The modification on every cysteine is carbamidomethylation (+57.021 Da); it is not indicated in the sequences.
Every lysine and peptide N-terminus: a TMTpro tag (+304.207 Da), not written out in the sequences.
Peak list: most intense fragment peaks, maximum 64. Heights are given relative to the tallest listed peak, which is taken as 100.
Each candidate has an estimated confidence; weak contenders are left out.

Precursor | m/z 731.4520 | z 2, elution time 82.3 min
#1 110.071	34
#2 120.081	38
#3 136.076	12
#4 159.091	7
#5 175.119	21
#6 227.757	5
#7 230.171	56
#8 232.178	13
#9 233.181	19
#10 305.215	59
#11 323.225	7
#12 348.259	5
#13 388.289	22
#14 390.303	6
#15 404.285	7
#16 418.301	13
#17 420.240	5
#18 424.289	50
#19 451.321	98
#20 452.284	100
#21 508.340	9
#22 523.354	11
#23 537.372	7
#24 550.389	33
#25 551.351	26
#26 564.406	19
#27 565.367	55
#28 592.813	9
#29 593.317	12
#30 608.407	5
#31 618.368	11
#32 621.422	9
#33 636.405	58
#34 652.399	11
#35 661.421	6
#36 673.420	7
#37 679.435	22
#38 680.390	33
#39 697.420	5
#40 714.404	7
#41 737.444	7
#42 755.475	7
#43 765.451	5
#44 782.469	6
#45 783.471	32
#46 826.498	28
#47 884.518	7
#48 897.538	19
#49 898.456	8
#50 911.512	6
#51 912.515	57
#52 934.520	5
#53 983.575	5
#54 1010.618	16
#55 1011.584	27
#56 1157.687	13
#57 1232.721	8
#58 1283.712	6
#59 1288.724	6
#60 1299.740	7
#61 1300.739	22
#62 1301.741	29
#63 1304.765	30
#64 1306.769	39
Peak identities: {"y1 +K": 451.321, "y2 +V": 550.389, "y3 +E": 679.435, "y4 +F": 826.498, "y5 +A": 897.538, "y6 +L": 1010.618, "b1 +F": 452.284, "b2 +L": 565.367, "b3 +A": 636.405, "b4 +F": 783.471, "b5 +E": 912.515, "b6 +V": 1011.584, "y3-H2O": 661.421, "a1": 424.289, "a2": 537.372, "a3": 608.407, "a4": 755.475, "a5": 884.518, "immonium F": 120.081, "tag ion": 305.215}
Leading candidate: FLAFEVK [almost certain]
PTMs: only the fixed ones
Molecular formula: C59[13C]14H114N10[15N]4O16
Calculated monoisotopic mass: 1460.8888 Da
Share of listed intensity explained: 55%
Backbone bonds with an ion: 6 of 6
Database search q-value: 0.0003
Protein: RWD domain-containing protein 3 (RWDD3, Q9Y3V2)
Position in protein: 231-237
Species: Homo sapiens
Order not shown by the fragments: none

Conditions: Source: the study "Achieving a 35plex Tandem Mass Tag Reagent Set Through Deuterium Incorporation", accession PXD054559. Origin (species): Homo sapiens. The sample: material: cells. Digestion of the proteins employed trypsin. Peptide fragmentation: HCD.